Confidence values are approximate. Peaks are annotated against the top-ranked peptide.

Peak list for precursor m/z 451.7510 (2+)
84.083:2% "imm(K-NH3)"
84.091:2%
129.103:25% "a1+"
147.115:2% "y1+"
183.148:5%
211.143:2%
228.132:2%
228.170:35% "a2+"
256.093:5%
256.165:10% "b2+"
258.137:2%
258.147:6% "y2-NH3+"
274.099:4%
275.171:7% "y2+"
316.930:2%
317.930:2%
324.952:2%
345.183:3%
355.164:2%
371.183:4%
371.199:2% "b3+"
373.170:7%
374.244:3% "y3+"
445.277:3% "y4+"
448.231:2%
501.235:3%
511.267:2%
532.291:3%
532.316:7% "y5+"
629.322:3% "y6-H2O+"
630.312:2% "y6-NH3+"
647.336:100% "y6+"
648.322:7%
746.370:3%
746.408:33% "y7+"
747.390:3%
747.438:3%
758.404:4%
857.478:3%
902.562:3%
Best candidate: [Carbamidomethyl]-VVDSAVQK
Match confidence: 0.65
Other candidates: other (prob. 0.35)
Precursor neutral mass: 901.487 Da

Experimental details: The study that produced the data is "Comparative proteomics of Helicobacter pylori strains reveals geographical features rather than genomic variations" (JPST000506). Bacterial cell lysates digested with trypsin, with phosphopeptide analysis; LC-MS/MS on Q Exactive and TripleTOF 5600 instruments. Digestion was done with trypsin.